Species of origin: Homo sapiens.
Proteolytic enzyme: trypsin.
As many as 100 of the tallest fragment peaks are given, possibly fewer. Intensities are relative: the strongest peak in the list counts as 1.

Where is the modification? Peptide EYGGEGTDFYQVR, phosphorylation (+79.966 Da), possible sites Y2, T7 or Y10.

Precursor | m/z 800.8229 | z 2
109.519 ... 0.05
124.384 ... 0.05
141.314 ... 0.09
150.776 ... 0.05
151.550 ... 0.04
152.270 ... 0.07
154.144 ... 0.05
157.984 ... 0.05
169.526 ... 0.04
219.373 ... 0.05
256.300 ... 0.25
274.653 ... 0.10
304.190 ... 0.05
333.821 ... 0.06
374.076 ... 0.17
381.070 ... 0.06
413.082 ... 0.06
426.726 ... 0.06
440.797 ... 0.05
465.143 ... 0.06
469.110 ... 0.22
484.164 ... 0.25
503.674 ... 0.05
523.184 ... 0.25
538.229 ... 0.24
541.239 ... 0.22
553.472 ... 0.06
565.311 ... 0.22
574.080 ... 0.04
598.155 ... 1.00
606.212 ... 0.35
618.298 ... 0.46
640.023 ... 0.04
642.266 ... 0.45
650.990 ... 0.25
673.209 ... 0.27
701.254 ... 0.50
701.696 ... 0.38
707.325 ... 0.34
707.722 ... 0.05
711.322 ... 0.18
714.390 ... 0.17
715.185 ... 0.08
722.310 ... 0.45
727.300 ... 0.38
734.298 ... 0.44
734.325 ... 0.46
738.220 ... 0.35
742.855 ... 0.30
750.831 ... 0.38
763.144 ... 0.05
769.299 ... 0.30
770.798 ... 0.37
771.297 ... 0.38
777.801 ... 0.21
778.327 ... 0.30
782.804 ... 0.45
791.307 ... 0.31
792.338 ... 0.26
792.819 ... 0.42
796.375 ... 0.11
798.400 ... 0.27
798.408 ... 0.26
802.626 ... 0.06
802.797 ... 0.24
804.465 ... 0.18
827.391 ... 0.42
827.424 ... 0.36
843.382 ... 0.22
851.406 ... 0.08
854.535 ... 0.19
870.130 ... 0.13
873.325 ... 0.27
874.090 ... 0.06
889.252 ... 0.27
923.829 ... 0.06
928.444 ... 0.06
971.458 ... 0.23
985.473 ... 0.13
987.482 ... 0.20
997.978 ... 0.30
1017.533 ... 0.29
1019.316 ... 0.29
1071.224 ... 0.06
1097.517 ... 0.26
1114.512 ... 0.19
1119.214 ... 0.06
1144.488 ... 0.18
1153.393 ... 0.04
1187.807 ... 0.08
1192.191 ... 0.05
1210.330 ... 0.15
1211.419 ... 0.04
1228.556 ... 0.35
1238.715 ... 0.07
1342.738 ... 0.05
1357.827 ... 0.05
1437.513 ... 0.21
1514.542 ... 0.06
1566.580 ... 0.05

The signal assigned to y8 at 985.473, y9 at 1114.512 and y11 at 1228.556 is compatible with Y2 and not with T7. For y6 at 827.391, b8 at 889.252 and y11 at 1228.556, Y2 gives a match and placement on Y10 gives none. Site: Y2. Peptide: EY(ph)GGEGTDFYQVR.

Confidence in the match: very high
Peak labels: 469.110 (b4-H2O), 565.311 (y4), 598.155 (b5-H2O), 727.300 (y12-H2O++), 827.391 (y6), 889.252 (b8), 928.444 (y7), 985.473 (y8), 1114.512 (y9), 1228.556 (y11)